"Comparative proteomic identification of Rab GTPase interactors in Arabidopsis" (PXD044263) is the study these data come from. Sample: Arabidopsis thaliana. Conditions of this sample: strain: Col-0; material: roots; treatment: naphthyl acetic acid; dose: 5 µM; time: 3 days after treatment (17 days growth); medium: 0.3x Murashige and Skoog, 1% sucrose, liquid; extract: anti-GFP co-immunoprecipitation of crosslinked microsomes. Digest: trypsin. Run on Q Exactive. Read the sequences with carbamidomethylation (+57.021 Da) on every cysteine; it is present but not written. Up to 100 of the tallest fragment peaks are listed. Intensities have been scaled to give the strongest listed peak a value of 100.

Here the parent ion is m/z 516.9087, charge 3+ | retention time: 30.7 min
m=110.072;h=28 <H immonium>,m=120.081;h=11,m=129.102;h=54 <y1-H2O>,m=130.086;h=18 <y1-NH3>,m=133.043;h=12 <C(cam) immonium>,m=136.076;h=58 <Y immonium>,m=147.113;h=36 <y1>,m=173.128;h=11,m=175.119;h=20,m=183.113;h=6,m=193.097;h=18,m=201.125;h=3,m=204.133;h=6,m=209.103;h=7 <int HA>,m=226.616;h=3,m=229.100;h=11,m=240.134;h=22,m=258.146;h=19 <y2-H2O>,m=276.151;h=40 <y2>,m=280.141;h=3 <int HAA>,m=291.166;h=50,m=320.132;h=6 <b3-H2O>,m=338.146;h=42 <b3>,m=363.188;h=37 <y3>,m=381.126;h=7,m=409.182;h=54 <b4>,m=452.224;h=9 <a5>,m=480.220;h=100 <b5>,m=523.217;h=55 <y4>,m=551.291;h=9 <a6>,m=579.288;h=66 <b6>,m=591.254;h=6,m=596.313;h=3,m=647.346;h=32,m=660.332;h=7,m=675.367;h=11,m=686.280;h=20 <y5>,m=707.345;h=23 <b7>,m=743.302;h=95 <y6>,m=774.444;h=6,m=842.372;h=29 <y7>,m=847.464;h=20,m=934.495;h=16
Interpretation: AEHAAVQVGYCSEK
Match confidence: near certain
Other candidates: none close
Molecular formula: C65H101N19O23S
Mass error: +0.3 ppm